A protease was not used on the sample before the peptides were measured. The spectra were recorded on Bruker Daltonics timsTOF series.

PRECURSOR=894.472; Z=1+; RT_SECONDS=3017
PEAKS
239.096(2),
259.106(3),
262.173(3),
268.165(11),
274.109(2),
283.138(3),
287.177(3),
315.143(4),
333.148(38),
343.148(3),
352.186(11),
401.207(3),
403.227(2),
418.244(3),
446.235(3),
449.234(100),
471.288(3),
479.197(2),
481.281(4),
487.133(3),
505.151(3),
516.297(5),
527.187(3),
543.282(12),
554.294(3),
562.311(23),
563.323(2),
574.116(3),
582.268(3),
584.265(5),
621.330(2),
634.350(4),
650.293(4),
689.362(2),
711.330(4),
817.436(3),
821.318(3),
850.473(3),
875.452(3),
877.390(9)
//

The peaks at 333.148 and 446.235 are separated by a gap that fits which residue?
The spacing of 113.087 matches leucine or isoleucine (L/I), whose residue mass is 113.084.

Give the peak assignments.
- 239.10: y2
- 352.19: y3
- 449.23: y4
- 562.31: y5
- 333.15: b3
- 446.24: b4
- 543.28: b5
- 268.17: PLG internal
- 471.29: FLPL internal
- 563.32: y5 isotope

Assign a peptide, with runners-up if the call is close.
{"NAFLPLGY": 0.98}

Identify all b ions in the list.
b3, b4 and b5.

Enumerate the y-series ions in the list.
y2, y3, y4 and y5.

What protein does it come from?
Paired amphipathic helix protein Sin3b (SIN3B, O75182), residues 101 to 108.

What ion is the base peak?
Ion y4 is the peak at m/z 449.234: the last 4 residues (PLGY), charge 1+.